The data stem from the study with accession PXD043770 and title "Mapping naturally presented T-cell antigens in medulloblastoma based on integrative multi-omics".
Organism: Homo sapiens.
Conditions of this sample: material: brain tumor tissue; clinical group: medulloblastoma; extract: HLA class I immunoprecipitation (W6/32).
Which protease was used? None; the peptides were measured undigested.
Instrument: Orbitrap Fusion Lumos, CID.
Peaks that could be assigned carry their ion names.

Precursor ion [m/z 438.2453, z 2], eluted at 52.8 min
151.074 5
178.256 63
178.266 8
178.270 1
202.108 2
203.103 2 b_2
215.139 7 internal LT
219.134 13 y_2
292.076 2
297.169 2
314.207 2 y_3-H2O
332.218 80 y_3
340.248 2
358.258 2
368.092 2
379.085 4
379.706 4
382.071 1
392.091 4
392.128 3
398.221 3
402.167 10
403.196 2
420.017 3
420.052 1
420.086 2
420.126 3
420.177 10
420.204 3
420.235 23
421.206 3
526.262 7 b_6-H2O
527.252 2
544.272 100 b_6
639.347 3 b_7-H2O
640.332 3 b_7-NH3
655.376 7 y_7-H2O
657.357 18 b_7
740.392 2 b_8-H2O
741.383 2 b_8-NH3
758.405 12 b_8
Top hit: TTNGGILTV
Assignment confidence: 99%
Modifications: none; Chemical formula: C37H66N10O14; Calculated mass: 874.4760 Da; Bond coverage: 4 of 8; Source protein: UAP56-interacting factor (FYTTD1, Q96QD9); Protein positions: 224-232; Protein's organism: Homo sapiens; Order not fixed by the main ion series: N3-I6